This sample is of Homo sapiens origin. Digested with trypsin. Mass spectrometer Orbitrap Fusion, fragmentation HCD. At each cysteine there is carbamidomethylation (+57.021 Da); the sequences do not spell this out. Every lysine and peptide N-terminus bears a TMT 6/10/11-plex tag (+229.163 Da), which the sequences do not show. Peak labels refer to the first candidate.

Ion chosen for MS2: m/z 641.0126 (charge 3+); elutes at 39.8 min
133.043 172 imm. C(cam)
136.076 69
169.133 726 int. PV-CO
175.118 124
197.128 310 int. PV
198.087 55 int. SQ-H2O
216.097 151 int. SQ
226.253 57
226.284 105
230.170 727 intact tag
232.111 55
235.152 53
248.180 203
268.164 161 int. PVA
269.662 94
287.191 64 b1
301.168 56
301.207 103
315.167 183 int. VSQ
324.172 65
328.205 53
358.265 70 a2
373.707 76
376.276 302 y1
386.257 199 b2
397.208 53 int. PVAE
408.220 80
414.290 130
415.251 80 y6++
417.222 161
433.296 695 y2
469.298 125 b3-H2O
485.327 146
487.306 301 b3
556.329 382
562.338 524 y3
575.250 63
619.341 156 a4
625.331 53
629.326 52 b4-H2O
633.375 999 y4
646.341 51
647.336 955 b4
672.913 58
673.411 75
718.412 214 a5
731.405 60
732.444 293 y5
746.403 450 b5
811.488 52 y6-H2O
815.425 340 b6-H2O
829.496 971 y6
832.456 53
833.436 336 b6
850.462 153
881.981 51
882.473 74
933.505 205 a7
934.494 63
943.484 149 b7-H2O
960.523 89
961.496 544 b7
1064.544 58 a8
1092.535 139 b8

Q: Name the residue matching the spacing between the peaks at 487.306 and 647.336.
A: A gap of 160.030 fits cysteine (C) with carbamidomethylation, residue mass 160.031.

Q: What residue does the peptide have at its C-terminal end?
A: Lysine, i.e. K.

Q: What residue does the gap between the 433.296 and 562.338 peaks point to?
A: For a gap of 129.042, the match is glutamate (E), with residue mass 129.043.

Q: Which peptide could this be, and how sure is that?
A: GVTCVSQMPVAEGK - 99%

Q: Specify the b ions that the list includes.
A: b1, b2, b3, b4, b5, b6, b7 and b8.